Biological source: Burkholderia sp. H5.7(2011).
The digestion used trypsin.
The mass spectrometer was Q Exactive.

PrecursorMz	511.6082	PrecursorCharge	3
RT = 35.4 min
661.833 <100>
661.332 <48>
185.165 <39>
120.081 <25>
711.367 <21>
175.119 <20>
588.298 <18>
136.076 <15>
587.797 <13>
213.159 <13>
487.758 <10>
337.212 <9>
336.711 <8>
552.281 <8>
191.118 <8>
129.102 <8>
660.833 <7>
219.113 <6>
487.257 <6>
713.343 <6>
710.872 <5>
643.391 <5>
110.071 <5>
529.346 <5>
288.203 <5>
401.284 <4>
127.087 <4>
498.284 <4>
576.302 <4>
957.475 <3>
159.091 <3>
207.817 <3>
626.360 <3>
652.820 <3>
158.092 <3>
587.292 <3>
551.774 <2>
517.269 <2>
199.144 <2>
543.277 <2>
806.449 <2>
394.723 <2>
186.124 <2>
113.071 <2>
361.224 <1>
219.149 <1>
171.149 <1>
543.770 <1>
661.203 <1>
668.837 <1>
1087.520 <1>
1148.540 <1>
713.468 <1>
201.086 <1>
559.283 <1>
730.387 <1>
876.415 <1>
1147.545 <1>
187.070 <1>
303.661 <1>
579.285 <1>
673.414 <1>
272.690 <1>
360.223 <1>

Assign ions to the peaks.
immonium F (120.081), y1-NH3 (158.092), y1 (175.119), a2 (185.165), b2 (213.159), y2 (288.203), y5 2+ (336.711), b3 (360.223), y8 2+ (487.257), y9 2+ (551.774), y10 2+ (587.292), y11 2+ (660.833)

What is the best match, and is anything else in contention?
IVFAEGEDERVLR
Estimated probability: 99%
Alternative assignments: nothing close

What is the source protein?
Malic enzyme (maeB_1, A0AAE8T5B2, Burkholderia cepacia), residues 444 to 456 (other genes whose proteins hold it: 15).

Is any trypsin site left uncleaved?
1 (after R10).